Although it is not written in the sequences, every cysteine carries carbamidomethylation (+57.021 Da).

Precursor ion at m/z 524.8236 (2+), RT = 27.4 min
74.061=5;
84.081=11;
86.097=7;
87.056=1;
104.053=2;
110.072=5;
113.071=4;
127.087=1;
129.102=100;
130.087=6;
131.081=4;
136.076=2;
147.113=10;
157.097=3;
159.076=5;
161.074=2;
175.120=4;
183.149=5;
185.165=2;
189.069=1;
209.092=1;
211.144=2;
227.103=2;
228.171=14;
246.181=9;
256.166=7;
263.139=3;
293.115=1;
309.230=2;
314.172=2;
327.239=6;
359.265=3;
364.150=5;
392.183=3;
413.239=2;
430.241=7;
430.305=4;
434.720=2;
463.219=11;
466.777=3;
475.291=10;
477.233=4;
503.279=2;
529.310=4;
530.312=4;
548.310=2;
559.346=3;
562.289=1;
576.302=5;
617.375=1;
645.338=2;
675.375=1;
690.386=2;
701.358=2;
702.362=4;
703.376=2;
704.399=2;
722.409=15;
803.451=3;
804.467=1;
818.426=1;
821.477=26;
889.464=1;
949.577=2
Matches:
- VKVYEAIVK (confident)
PTMs: none; Monoisotopic mass: 1047.6328 Da; Precursor mass error: -0.2 ppm; Explained intensity: 71%; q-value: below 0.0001; Source protein: DNA-directed RNA polymerase subunit beta (rpoB, Q0RRT0); Location: 1065-1073; Measured neutral mass: 1047.633 Da; Stretches of unproven order: none
Fragment ions: y1 (147.113), y2 (246.181), y3 (359.265), y4 (430.305), y5 (559.346), y6 (722.409), y7 (821.477), y8 (949.577), y8 2+ (475.291), b2 (228.171), b3 (327.239), b6 (690.386), y1-H2O (129.102), y1-NH3 (130.087), y6-H2O (704.399), y8-NH3 2+ (466.777), b2-NH3 (211.144), b3-H2O (309.230), internal EAI (314.172), internal YEA (364.150), internal VYE (392.183), internal EAIV (413.239), internal VYEA (463.219), internal YEAI (477.233), imm. K-NH3 (84.081), imm. L/I (86.097), imm. Y (136.076)

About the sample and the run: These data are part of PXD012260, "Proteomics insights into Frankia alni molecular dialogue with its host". The sample was prepared from Frankia alni ACN14a. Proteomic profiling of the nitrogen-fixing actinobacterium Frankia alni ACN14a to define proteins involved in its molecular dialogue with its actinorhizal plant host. The proteins had been digested by trypsin. The measurements were made on Q Exactive.